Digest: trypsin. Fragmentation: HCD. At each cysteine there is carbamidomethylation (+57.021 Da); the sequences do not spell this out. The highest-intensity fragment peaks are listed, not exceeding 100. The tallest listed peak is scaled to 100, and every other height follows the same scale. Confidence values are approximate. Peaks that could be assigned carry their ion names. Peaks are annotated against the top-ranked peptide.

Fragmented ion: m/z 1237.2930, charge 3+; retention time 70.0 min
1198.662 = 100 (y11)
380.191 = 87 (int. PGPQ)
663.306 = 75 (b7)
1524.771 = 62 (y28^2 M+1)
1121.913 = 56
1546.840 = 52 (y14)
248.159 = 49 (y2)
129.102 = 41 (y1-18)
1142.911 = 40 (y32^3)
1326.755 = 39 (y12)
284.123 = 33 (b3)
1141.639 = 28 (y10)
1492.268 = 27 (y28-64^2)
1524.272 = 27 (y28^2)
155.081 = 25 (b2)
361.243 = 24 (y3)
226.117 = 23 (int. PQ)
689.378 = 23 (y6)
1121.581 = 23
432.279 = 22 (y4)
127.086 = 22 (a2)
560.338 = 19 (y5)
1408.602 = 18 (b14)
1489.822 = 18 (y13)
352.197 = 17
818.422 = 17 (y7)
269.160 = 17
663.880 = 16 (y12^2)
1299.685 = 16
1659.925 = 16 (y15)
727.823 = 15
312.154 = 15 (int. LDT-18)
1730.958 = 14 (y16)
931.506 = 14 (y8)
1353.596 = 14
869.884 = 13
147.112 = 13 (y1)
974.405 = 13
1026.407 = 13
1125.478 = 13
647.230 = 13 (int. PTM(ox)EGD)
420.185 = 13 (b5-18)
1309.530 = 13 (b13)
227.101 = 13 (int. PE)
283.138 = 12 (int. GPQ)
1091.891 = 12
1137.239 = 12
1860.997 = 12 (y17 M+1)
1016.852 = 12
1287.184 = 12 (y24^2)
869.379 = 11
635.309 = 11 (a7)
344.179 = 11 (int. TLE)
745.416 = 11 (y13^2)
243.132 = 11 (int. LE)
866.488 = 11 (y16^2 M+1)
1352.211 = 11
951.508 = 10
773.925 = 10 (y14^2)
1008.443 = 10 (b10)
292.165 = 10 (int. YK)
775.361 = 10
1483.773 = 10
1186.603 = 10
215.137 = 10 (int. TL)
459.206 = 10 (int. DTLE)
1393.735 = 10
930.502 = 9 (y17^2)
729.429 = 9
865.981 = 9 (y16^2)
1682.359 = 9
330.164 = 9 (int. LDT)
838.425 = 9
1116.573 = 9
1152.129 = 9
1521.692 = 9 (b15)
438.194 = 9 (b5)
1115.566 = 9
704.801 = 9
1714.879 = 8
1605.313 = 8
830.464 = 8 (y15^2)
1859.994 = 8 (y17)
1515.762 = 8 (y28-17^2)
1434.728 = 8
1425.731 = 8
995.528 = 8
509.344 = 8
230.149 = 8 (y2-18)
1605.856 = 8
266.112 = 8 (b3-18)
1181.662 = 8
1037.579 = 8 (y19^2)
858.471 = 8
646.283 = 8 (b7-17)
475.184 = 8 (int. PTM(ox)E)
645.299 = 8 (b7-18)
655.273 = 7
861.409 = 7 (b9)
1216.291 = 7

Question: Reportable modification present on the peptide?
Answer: Yes, namely oxidation on M10.

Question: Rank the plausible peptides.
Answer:
* GPEPGPQPTM(ox)EGDVLDTLEALGYKGPLLEEQALTK - 0.99